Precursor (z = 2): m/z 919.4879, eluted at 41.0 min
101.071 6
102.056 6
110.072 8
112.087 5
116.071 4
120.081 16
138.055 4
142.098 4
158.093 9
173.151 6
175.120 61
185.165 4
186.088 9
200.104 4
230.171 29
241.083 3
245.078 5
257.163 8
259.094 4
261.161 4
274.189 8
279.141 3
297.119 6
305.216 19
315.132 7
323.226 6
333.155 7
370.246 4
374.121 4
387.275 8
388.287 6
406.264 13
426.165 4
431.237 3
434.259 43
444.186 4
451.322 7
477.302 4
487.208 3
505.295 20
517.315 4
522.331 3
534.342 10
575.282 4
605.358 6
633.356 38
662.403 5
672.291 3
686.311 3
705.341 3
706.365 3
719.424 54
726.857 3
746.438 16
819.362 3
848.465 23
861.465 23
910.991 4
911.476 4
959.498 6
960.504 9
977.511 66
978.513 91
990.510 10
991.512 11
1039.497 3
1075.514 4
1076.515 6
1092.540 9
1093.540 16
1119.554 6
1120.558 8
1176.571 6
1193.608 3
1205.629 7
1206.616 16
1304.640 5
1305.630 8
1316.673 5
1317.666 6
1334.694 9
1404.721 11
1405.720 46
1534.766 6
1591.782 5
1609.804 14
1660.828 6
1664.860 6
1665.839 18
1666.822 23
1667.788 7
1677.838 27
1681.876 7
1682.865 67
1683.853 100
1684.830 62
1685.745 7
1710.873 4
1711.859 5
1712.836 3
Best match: (tmtpro)-EAQLDEEGQFLVR
Estimated probability: 0.99
Chemical formula: C74[13C]7H129N19[15N]2O27 | Theoretical neutral mass: 1836.9542 Da | Intensity explained: 44% | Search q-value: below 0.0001
Fragment assignments: y1 +R at 175.120 | y2 +V at 274.189 | y3 +L at 387.275 | y4 +F at 534.342 | y5 +Q at 662.403 | y6 +G at 719.424 | y7 +E at 848.465 | y8 +E at 977.511 | y9 +D at 1092.540 | y10 +L at 1205.629 | y12 +AQ at 1404.721 | b1 +(tmtpro)-E at 434.259 | b2 +A at 505.295 | b3 +Q at 633.356 | b4 +L at 746.438 | b5 +D at 861.465 | b6 +E at 990.510 | b7 +E at 1119.554 | b8 +G at 1176.571 | b9 +Q at 1304.640 | y1-NH3 at 158.093 | y2-NH3 at 257.163 | y3-NH3 at 370.246 | y4-NH3 at 517.315 | y8-H2O at 959.498 | y9-NH3 at 1075.514 | a1 at 406.264 | a2 at 477.302 | a3 at 605.358 | int. EGQ-H2O at 297.119 | int. EGQ at 315.132 | int. GQF at 333.155 | int. DEE at 374.121 | int. LDEE at 487.208 | imm Q at 101.071 | imm E at 102.056 | imm R-NH3 at 112.087 | imm F at 120.081 | intact tag at 305.216 | b6 isotope at 991.512 | b7 isotope at 1120.558

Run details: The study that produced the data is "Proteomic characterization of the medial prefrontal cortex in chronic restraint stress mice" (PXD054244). Origin (species): Mus musculus. The sample: material: medial prefrontal cortex. Proteins were proteolysed with trypsin. The peptides were measured on Orbitrap Fusion Lumos.